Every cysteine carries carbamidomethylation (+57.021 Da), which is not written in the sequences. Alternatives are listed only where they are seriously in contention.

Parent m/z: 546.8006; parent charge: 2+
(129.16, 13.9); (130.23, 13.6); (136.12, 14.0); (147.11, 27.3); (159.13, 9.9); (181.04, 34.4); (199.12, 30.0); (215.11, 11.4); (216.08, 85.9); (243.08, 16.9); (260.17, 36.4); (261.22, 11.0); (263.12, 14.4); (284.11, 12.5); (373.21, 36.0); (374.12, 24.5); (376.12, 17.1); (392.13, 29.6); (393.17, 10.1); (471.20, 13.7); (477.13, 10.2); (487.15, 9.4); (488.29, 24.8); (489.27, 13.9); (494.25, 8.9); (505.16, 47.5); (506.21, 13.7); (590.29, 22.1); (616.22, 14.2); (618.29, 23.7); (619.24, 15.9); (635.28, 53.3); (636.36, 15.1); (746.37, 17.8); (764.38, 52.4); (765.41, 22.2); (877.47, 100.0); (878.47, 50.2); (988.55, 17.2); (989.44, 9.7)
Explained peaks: 129.16 = y1-H2O, 147.11 = y1, 199.12 = b2-NH3, 216.08 = b2, 243.08 = y2-NH3, 260.17 = y2, 373.21 = y3, 488.29 = y4, 618.29 = y5-NH3, 635.28 = y5, 636.36 = y5+i, 746.37 = y6-H2O, 764.38 = y6, 765.41 = y6+i, 877.47 = y7, 878.47 = y7+i, 988.55 = y8-NH3, 989.44 = y8-NH3+i
Putative IDs: {"SQLEFDLLK": "99%"}
PTMs: none | Formula: C50H81N11O16 | Precursor error: +0.3 ppm | Bond coverage: 7 of 8 | Source protein: Glucokinase (glk, Q117X6) | Residues: 180-188 | Precursor neutral mass: 1091.587 Da | Residues the ladder does not order: S1-Q2

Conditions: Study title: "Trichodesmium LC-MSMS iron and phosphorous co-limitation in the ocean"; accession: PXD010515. Sample: Trichodesmium erythraeum IMS101. Recorded for this sample: strain: IMS101. The proteins had been digested by trypsin. Instrument | Orbitrap Fusion. The fragment scans are low resolution (about ±0.5 m/z).